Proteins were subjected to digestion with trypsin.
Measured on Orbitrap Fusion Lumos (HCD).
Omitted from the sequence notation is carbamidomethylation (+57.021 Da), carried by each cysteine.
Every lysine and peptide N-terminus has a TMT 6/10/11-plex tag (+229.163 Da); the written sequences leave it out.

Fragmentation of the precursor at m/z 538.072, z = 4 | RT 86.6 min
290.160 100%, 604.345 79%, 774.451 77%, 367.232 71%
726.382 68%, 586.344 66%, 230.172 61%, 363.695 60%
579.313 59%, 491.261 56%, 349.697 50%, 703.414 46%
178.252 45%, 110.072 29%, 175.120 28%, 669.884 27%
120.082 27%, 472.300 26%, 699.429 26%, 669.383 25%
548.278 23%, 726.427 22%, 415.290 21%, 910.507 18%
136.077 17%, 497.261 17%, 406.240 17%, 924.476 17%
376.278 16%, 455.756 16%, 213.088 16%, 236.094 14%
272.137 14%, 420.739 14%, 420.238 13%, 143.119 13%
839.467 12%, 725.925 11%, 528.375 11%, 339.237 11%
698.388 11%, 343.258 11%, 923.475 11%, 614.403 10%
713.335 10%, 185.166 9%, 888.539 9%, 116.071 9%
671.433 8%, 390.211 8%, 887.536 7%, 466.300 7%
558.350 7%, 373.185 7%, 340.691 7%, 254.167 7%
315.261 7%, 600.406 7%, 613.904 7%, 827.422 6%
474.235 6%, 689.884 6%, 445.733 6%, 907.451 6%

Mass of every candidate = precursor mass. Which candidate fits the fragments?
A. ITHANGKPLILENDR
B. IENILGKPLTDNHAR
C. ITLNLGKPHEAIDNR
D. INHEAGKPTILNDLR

B, sequence IENILGKPLTDNHAR.

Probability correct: 99%
Fragment ions: 110.072 [imm. H], 175.120 [y_1+], 230.172 [intact tag], 315.261 [a_1+], 343.258 [b_1+], 472.300 [b_2+], 497.261 [y_4+], 558.350 [a_3+], 586.344 [b_3+], 613.904 [b_7++], 614.403 [b_7++ isotope], 669.383 [y_10++], 669.884 [y_10++ isotope], 671.433 [a_4+], 699.429 [b_4+], 713.335 [y_6+], 725.925 [y_11++], 923.475 [y_8+]
Probably mixed in: HPDFIAVITTNR/3 at m/z 538.31, with 390.211 [y_3+], 491.261 [y_4+], 579.313 [b_3+], 604.345 [y_5+], 703.414 [y_6+], 726.382 [b_4+], 774.451 [y_7+], 839.467 [b_5+], 887.536 [y_8+], 910.507 [b_6+]